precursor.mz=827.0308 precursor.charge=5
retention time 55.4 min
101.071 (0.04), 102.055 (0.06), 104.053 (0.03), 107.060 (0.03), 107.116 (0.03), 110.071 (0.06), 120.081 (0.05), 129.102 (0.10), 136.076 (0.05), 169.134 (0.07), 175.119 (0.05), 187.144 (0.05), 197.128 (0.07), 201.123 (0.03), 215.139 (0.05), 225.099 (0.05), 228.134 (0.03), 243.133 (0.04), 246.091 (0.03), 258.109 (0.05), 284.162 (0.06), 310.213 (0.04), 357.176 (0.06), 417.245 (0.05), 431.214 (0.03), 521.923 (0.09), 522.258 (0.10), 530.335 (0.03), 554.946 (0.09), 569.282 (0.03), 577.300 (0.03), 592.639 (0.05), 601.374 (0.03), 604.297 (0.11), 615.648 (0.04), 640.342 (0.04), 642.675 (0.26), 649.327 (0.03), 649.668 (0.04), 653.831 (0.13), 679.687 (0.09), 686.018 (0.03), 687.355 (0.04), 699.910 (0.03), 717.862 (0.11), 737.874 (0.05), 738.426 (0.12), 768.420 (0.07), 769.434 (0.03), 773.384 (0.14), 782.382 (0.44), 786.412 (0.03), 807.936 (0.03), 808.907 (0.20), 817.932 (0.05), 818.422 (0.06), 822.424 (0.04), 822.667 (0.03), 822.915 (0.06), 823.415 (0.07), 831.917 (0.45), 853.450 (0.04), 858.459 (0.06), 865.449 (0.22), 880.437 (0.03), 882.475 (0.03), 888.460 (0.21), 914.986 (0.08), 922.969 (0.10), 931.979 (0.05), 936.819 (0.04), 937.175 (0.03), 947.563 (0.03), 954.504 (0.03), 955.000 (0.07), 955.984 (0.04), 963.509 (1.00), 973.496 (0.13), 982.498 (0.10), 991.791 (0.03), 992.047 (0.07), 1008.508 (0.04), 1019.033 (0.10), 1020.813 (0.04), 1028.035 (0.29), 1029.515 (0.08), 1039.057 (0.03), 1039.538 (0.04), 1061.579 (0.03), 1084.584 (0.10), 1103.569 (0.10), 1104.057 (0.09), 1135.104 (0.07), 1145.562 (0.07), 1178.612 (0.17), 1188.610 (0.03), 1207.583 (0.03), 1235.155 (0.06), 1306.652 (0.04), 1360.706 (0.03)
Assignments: 175.119 [y1], 417.245 [y3], 530.335 [y4], 601.374 [y5], 738.426 [y6], 853.450 [y7], 982.498 [y8], 1145.562 [y9], 1360.706 [y11], 737.874 [y12++], 773.384 [y13++], 808.907 [y14++], 865.449 [y15++], 577.300 [y15+++], 914.986 [y16++], 963.509 [y17++], 642.675 [y17+++], 1028.035 [y18++], 1084.584 [y19++], 1135.104 [y20++], 1178.612 [y21++], 1235.155 [y22++], 225.099 [b2], 1207.583 [b10], 604.297 [b10++], 1306.652 [b11], 653.831 [b11++], 717.862 [b12++], 782.382 [b13++], 521.923 [b13+++], 831.917 [b14++], 554.946 [b14+++], 888.460 [b15++], 592.639 [b15+++], 931.979 [b16++], 1103.569 [b19++], 954.504 [y17-H2O++], 955.000 [y17-NH3++], 1019.033 [y18-H2O++], 822.915 [b14-H2O++], 922.969 [b16-H2O++], 973.496 [b17-H2O++], 169.134 [int PV-CO], 187.144 [int TI-CO], 197.128 [int PV], 201.123 [int LS], 215.139 [int TI], 228.134 [int VQ], 243.133 [int IE], 258.109 [int QE], 310.213 [int PVL], 357.176 [int VQE], 431.214 [int STIE], 101.071 [Imm-Q], 102.055 [Imm-E], 110.071 [Imm-H], 120.081 [Imm-F], 136.076 [Imm-Y], 522.258 [b13+++ iso1], 823.415 [b14-H2O++ iso1]
Proposed peptides:
1. HSHEKEFIQAVQEVLSTIEPVLAANSKYEDHAILER, probability 99%
Modifications: none; Formula: C183H288N50O59; Monoisotopic mass: 4130.1073 Da; Backbone bonds with an ion: 25 of 35; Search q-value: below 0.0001; Source protein: Glutamate dehydrogenase (Amuc_2051, B2UP90); Location: 17-52

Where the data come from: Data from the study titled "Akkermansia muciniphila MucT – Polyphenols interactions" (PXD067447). The sample was obtained from Akkermansia muciniphila ATCC BAA-835. Conditions of this sample: strain: MucT (ATCC BAA-835); material: cells; medium: basal medium; treatment: vehicle control; time: 21 h. The digest was prepared with trypsin. Which instrument and fragmentation? Orbitrap Exploris 480 and HCD.